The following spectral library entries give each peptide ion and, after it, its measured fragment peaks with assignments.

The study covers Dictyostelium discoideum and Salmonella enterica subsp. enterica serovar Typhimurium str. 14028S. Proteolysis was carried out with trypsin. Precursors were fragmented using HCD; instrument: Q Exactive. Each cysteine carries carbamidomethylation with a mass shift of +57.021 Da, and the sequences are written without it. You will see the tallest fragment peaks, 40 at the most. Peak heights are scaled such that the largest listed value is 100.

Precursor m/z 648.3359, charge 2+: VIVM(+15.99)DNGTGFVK
110.071[3.58]
120.080[8.31] = imm F
127.086[3.32]
129.102[10.22] = y1-H2O
130.086[7.45] = y1-NH3
132.076[3.12]
136.076[6.21]
147.112[16.59] = y1
166.086[24.35]
175.118[3.34]
185.164[100.00] = a2
199.180[3.82]
213.086[3.00]
213.159[62.40] = b2
223.108[3.43]
230.084[3.59]
246.180[7.95] = y2
247.110[6.96] = int(VM(+15.99))
280.128[3.41]
312.227[7.12] = b3
362.137[4.12] = int(VM(+15.99)D)
393.250[3.01] = y3
450.269[8.50] = y4
460.725[3.75] = y9-CH4SO++
492.724[11.84] = y9++
510.260[11.51] = y10-CH4SO++
522.797[4.26]
542.259[12.59] = y10++
608.337[9.31] = y6
722.379[17.36] = y7
743.384[3.66]
837.407[35.28] = y8
846.481[4.17]
908.414[4.90]
920.442[16.85] = y9-CH4SO
931.475[3.09]
947.540[3.49]
984.442[28.93] = y9
1019.509[26.12] = y10-CH4SO
1083.509[29.42] = y10
Confidence: high

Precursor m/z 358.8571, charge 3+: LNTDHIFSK
110.071[27.26] = imm H
116.070[12.14]
120.081[59.50] = imm F
123.117[26.31]
129.102[100.00] = y1-H2O
130.086[35.71] = y1-NH3
136.075[21.22]
143.082[11.37]
143.093[92.28]
143.117[57.55]
147.112[76.72] = y1
175.118[51.37]
183.113[28.20]
199.180[15.52]
201.124[26.91]
218.102[21.87]
228.133[24.81] = b2
234.144[39.02] = y2
250.154[20.96]
251.143[58.63]
258.148[8.28]
260.196[25.62]
316.180[18.37] = y5++
341.016[73.73]
342.994[25.25]
344.144[16.76]
344.974[27.82]
381.212[28.36] = y3
414.271[33.94]
424.215[16.17] = y7++
429.211[16.46]
435.232[8.30]
460.310[13.24]
464.214[8.61]
472.727[15.55] = y8-NH3++
481.238[8.10] = y8++
494.295[15.80] = y4
603.334[43.07]
631.353[7.98] = y5
746.383[13.58] = y6
Confidence: high

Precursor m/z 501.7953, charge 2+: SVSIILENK
101.071[4.39]
114.091[5.71]
120.081[14.92]
128.107[12.54]
129.102[12.96] = y1-H2O
136.075[6.90]
143.117[10.32]
147.112[8.36] = y1
159.112[100.00] = a2
171.112[5.92]
173.128[15.31] = int(SI-CO)
175.118[11.17]
183.112[4.32] = int(SI-H2O)
187.107[24.23] = b2
199.179[6.07] = int(II-CO)
201.123[22.61] = int(SI)
215.138[5.80] = int(LE-CO)
227.175[7.29] = int(II)
228.133[5.09]
229.118[8.03]
243.134[5.50] = int(LE)
256.128[9.09] = b3-H2O
257.148[3.89]
258.144[4.67]
261.155[17.96] = y2
274.139[5.82] = b3
314.206[11.64] = int(SII)
372.186[8.84] = y3-H2O
390.198[8.11] = y3
473.730[4.35]
517.244[9.53]
548.264[5.03]
616.365[20.97] = y5
661.348[4.98]
717.375[4.08]
729.447[4.33] = y6
760.416[6.58]
816.479[29.59] = y7
946.449[3.85]
1033.481[9.24]
Confidence: high

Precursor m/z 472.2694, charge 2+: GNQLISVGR
101.071[28.32] = imm Q
120.081[10.10]
127.050[11.08]
129.102[9.18]
136.075[6.43]
143.117[5.53]
147.112[4.88]
155.044[11.58] = b2-NH3
172.071[22.14] = b2
175.118[14.90] = y1
176.019[4.78]
189.098[9.43]
197.128[4.08]
204.133[11.68]
207.112[37.26]
214.154[4.78]
215.113[6.92] = y2-NH3
226.081[11.30]
232.139[16.64] = y2
235.106[4.49]
243.108[4.20] = int(NQ)
255.144[9.29]
282.118[4.20] = b3-H2O
283.102[23.29] = b3-NH3
300.129[33.72] = b3
331.207[10.93] = y3
351.165[17.43]
368.191[12.90]
377.731[19.42] = y7-H2O++
396.187[7.84] = b4-NH3
413.212[8.07] = b4
418.239[80.13] = y4
430.190[4.48]
531.323[100.00] = y5
561.285[5.22]
644.320[5.50]
644.408[51.37] = y6
708.322[8.00]
755.439[7.82] = y7-NH3
772.464[13.16] = y7
Confidence: high